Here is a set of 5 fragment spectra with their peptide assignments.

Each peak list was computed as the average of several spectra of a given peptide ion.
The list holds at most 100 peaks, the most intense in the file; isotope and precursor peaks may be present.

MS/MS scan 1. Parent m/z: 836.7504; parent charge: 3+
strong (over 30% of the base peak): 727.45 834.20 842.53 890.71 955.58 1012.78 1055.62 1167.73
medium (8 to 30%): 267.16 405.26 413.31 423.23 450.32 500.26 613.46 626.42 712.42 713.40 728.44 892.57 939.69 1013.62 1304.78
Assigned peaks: 413.31 (y3), 626.42 (y6), 712.42 (b6-17), 713.40 (b6-17 M+1), 727.45 (y7), 728.44 (y7 M+1), 834.20 (y16^2+ or b15^2+), 842.53 (y8), 890.71 (y17^2+), 955.58 (y9), 1012.78 (y19^2+), 1167.73 (y11), 1304.78 (y12)
Possible sequences:
#1 QNELEDIYAGAHIVIDTAAAHEK	fairly confident

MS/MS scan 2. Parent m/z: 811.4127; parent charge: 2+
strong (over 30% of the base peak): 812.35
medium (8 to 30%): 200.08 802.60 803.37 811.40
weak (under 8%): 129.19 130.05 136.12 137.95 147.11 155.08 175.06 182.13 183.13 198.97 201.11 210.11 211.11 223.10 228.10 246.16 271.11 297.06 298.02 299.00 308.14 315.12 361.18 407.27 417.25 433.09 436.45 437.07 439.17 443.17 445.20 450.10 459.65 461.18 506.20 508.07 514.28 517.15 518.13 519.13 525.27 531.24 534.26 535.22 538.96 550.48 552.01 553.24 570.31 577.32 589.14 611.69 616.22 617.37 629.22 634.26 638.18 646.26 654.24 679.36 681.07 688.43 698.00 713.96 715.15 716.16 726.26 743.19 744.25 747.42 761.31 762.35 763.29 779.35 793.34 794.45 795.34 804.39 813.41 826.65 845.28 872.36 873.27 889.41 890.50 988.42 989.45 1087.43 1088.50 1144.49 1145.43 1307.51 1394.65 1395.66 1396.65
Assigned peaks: 136.12 (imm. Y), 147.11 (y1), 200.08 (a2), 210.11 (b2-18), 228.10 (b2), 246.16 (y2), 297.06 (b3-18), 315.12 (b3), 417.25 (y4), 445.20 (y8^2+), 450.10 (a4), 461.18 (b4-17), 517.15 (b5-18), 518.13 (b5-17), 519.13 (b5-17 M+1), 531.24 (y5), 535.22 (b5), 616.22 (b6-18), 629.22 (y6-17), 634.26 (b6), 646.26 (y6), 698.00 (y13^2+), 747.42 (y14^2+), 761.31 (y7), 762.35 (y7 M+1), 802.60 (prec-18^2+), 803.37 (prec-17^2+), 872.36 (y8-17), 873.27 (y8-17 M+1), 889.41 (y8), 890.50 (y8 M+1), 988.42 (y9), 989.45 (y9 M+1), 1087.43 (y10), 1088.50 (y10 M+1), 1144.49 (y11), 1145.43 (y11 M+1), 1307.51 (y12), 1394.65 (y13), 1395.66 (y13 M+1)
Possible sequences:
#1 QVSYGVVKDDNGNVK	confident

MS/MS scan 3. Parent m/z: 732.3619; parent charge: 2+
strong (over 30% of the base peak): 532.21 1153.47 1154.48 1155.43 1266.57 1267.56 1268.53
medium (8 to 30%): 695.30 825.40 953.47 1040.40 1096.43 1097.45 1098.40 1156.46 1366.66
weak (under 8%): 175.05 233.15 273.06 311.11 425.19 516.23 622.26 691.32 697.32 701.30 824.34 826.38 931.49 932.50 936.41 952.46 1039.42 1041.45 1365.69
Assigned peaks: 175.05 (y1), 532.21 (y4), 622.26 (b7-18), 695.30 (y5), 824.34 (y6), 932.50 (b9), 936.41 (y7-17), 953.47 (y7), 1040.40 (y8), 1041.45 (y8 M+1), 1097.45 (y9), 1098.40 (y9 M+1), 1154.48 (y10), 1155.43 (y10 M+1), 1267.56 (y11), 1268.53 (y11 M+1), 1366.66 (y12)
Possible sequences:
#1 PVLGGSQ(+0.98)EYPYPR	confident

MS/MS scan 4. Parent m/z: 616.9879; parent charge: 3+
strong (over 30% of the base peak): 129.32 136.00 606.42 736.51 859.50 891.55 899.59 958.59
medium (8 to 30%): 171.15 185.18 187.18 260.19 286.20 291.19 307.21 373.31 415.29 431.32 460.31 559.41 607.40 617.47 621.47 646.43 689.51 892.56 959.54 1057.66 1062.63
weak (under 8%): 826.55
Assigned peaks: 129.32 (y1-18), 136.00 (imm. Y), 291.19 (y3), 606.42 (y6), 736.51 (b13^2+), 859.50 (b8), 891.55 (y8), 892.56 (y8 M+1), 958.59 (b9), 959.54 (b9 M+1), 1057.66 (b10)
Possible sequences:
#1 NGDLKPYAVVWIDSGSK	fairly confident

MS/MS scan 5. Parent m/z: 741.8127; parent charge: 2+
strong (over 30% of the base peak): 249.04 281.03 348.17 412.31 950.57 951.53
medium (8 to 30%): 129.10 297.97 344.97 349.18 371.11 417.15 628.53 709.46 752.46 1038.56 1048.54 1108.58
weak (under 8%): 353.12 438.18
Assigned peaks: 129.10 (y1-18), 249.04 (a2), 348.17 (b3), 412.31 (y4), 417.15 (b4-18), 752.46 (y8-98), 950.57 (y10-98), 1048.54 (y10), 1108.58 (y12-98)
Possible sequences:
#1 M(+15.99)EASPTVGDS(+79.97)PPAK	fairly confident

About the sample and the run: The sample material stems from Zea mays. Fragmentation was carried out by HCD. The fragment scans are low resolution (about ±0.5 m/z).